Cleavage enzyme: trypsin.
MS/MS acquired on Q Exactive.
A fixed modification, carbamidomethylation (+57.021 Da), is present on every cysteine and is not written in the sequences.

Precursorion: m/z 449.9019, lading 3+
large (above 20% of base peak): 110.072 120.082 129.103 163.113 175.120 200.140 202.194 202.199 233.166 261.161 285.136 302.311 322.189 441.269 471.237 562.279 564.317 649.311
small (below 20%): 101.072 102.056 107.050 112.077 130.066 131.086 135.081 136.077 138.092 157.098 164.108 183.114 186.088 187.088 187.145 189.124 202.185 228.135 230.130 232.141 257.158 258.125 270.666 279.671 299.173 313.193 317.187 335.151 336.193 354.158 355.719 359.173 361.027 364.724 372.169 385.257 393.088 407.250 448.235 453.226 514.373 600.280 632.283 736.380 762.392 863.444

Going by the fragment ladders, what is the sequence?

The precursor's neutral mass is 1346.684 Da, given m/z 449.9019 and charge 3+.

The y series is read from the C-terminus and starts from water plus a proton (19.018):
y1 175.120: +156.102 = R
y2 335.151: +160.031 = C(+57.02)
y3 448.235: +113.084 = L/I
y4 562.279: +114.044 = N
y5 649.311: +87.032 = S
y6 762.392: +113.081 = L/I
y7 863.444: +101.052 = T
The last y ion falls 484.25 short of MH+, which corresponds to residues not identified by this step

b series | from N-terminus | start H+ (1.007):
b2 228.135: +227.128 = tentatively A + R, or L/I + N, or Q + V, order unknown
b3 299.173: +71.038 = A

b 299.173 plus y 863.444 differs from the neutral mass plus two protons by 186.08 = W

Together the steps give [227.128]AWTLSNLCR, with each open stretch written as its mass. L stands for leucine or isoleucine, which have the same mass.

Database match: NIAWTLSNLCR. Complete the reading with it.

227.128 Da is NI, whose residues add up to 227.127.
Peptide mass: 1346.677 Da (calculated).

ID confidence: 0.99
Ion assignments: 175.12 is y1; 335.15 is y2; 448.24 is y3; 562.28 is y4; 649.31 is y5; 762.39 is y6; 863.44 is y7; 228.14 is b2; 299.17 is b3; 632.28 is y5-NH3; 200.14 is a2; 359.17 is int AWT